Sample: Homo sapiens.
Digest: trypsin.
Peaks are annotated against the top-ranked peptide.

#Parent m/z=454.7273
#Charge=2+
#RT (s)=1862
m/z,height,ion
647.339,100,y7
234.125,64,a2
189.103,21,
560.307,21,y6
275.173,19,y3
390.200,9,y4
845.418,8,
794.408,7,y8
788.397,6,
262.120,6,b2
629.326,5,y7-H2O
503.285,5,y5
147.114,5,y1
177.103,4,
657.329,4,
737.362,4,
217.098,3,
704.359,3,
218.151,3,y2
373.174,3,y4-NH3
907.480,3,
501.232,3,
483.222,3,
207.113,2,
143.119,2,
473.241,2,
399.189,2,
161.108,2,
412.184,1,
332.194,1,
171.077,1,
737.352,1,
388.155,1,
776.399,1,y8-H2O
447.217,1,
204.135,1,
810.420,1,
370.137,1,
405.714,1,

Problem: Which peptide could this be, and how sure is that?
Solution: (cam)-GFSGLDGAK, fairly confident, 85%

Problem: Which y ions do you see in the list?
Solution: y1, y2, y3, y4, y5, y6, y7 and y8.